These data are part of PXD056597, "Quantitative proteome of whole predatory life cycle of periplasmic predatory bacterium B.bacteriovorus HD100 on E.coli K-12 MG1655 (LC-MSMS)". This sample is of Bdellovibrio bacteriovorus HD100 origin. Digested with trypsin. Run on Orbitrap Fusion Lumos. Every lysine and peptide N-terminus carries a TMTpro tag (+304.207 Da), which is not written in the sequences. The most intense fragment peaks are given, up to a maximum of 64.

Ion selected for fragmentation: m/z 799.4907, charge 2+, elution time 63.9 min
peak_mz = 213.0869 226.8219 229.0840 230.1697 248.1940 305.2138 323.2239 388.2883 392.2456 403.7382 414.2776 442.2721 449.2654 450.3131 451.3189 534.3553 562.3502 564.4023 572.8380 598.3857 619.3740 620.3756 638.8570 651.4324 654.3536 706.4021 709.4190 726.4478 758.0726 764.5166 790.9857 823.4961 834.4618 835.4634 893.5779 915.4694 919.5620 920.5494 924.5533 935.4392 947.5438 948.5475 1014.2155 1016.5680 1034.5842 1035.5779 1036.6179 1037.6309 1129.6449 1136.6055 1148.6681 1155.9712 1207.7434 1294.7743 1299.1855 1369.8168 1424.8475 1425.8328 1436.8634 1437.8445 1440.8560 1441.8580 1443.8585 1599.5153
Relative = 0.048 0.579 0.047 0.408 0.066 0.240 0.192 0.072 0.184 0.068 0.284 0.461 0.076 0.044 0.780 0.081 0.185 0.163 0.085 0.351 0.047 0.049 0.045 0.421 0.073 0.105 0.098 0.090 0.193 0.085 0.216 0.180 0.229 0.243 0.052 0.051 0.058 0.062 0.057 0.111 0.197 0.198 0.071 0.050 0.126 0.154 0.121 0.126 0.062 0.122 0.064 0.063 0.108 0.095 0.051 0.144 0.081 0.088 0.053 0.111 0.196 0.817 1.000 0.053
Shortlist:
1. SGLGSQISLK, probability 99%
PTMs: only the fixed ones | Chemical formula: C58[13C]14H126N14[15N]4O21 | Theoretical neutral mass: 1596.9696 Da | Precursor mass error: -1.7 ppm | Matched intensity: 31% | Cleavages seen: 9 of 9 | From protein: Lipoprotein (Bd0210, Q6MR85) | Species: Bdellovibrio bacteriovorus | Observed mass: 1596.967 Da | Order taken from the database: none
Marked peaks: y1 451.3189, y3 651.4324, b6 13C 835.4634, cleaved tag 305.2138, b6 834.4618, b7 13C 948.5475, b7 947.5438, b3 562.3502, b1 392.2456, y2 564.4023, b8 1034.5842, b5 706.4021, y4 764.5166, a3 534.3553, b2 449.2654, b9-18 1129.6449, b8-18 1016.5680, b4 619.3740